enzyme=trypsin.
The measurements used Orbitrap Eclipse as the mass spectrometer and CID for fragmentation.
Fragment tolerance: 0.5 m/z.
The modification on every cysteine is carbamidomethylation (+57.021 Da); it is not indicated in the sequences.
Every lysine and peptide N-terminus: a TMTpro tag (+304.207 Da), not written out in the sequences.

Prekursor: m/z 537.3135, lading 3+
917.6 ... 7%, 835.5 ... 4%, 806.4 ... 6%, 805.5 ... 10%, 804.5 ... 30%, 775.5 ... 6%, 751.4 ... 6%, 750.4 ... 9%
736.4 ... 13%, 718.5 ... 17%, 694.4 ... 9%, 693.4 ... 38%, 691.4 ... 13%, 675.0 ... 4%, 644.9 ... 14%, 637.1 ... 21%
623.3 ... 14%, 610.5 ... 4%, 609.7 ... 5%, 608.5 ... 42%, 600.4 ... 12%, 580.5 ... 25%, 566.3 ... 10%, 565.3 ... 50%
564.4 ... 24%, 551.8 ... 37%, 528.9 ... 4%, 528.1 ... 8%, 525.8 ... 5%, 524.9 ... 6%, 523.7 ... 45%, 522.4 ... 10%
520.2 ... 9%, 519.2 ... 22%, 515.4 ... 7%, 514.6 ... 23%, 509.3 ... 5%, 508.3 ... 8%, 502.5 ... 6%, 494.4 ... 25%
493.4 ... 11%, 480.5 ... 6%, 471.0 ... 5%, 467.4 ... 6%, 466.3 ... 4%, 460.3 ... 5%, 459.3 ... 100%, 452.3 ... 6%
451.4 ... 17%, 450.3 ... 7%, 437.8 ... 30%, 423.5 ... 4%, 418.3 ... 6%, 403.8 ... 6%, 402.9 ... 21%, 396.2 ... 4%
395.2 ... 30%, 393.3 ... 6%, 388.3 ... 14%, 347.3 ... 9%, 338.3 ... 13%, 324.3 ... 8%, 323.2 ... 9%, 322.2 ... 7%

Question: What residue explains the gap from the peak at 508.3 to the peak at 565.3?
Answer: Spacing 57.0 -> glycine (G), residue mass 57.0.

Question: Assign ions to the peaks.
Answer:
347.3	y6^2
395.2	y3
396.2	y3 isotope
418.3	b1
450.3	b6-H2O^2
459.3	b6^2
508.3	y4
523.7	b7^2
551.8	b8^2
565.3	y5
566.3	y5 isotope
608.5	b9^2
637.1	b10^2
691.4	b4
693.4	y6
694.4	y6 isotope
718.5	b11^2
804.5	b5
805.5	b5 isotope
917.6	b6

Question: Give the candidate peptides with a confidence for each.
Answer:
1. LGSELIQGLGYR	0.99

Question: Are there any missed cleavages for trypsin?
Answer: No site was missed.

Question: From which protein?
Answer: Cell surface hyaluronidase CEMIP2 (CEMIP2, Q9UHN6), residues 334 to 345.

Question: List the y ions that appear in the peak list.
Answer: y3, y4, y5 and y6.